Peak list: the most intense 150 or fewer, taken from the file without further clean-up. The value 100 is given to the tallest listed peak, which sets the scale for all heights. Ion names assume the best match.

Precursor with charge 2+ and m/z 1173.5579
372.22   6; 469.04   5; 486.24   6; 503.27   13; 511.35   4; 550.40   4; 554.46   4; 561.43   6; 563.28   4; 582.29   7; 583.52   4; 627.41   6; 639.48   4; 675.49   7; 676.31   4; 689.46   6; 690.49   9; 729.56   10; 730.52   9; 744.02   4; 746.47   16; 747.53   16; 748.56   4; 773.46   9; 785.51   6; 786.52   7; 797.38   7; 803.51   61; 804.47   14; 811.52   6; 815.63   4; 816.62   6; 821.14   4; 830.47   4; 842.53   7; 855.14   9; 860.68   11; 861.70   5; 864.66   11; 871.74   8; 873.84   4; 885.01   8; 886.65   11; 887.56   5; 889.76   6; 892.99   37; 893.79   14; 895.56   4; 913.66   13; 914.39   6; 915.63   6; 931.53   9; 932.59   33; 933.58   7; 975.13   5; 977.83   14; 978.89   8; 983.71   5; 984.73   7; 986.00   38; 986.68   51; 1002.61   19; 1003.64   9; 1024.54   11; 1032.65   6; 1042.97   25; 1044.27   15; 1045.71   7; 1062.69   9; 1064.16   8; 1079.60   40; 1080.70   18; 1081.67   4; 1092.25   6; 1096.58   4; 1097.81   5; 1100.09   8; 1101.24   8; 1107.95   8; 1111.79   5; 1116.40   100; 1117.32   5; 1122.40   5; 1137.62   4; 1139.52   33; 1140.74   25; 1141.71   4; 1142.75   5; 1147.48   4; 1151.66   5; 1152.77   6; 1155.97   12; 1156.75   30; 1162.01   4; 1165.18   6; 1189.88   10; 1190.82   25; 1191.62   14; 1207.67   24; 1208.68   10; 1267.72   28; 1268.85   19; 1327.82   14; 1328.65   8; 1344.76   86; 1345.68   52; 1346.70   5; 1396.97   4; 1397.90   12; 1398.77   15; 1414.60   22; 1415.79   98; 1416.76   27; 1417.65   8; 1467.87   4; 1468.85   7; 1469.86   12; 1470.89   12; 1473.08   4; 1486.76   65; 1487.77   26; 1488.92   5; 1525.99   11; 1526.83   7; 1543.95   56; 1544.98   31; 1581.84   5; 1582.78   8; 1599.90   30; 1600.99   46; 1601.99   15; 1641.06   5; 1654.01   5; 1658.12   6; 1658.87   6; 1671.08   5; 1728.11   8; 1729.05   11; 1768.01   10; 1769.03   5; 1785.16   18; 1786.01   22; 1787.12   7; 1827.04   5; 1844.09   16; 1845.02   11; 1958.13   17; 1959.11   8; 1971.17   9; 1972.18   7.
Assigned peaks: 1116.40 [y21++]; 1415.79 [y13]; 1344.76 [y12]; 1486.76 [y14]; 803.51 [y8]; 1543.95 [b14]; 1345.68 [y12 13C]; 1600.99 [b15]; 1079.60 [y10]; 986.00 [y19++]; 892.99 [y18++]; 932.59 [y9]; 1544.98 [b14 13C]; 1599.90 [y15]; 1267.72 [b12]; 1416.76 [y13 13C]; 1487.77 [y14 13C]; 1207.67 [y11]; 1002.61 [b10]; 1268.85 [b12 13C]; 1080.70 [y10 13C]; 1958.13 [b18]; 746.47 [y7]; 1844.09 [b17]; 1398.77 [y13-NH3]; 1601.99 [b15 13C]; 804.47 [y8 13C]; 503.27 [y5]; 913.66 [b9-H2O]; 1845.02 [b17 13C]; 864.66 [y17++]; 860.68 [b8]; 1208.68 [y11 13C]; 729.56 [b7-H2O or y7-NH3]; 1971.17 [y19]; 1003.64 [b10 13C]; 931.53 [b9]; 1582.78 [b15-H2O or y15-NH3]; 1959.11 [b18 13C]; 984.73 [b10-H2O]; 1972.18 [y19 13C]; 842.53 [b8-H2O]; 933.58 [y9 13C]; 1468.85 [y14-H2O]; 786.52 [y8-NH3]; 785.51 [y8-H2O]; 372.22 [y4-NH3]; 689.46 [y6]; 1581.84 [y15-H2O]; 861.70 [b8 13C]; 1827.04 [b17-NH3]; 744.02 [y14++]
Best hit: DFLWGGALAAHQFEGGWNQGGK
Match probability: 99%
Mods: none
Monoisotopic mass: 2345.0978 Da
Explained intensity: 59%
Bonds covered: 16 of 21
Protein: Aryl-phospho-beta-D-glucosidase BglA (bglA, P42973)
Position in protein: 7-28
Species: Bacillus subtilis
Residues the ladder does not order: F2-L3, G6-A7, Q19-K22

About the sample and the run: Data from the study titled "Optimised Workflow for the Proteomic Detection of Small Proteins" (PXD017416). organism=Bacillus subtilis subsp. subtilis str. 168. Sample conditions: strain: 168 trp+; material: cells; extract: trypsin digest; method: LTQ Orbitrap Elite, CID. Proteolytic enzyme: trypsin. Spectra were acquired by CID fragmentation. Low-resolution MS/MS; allow 0.5 m/z on fragment masses.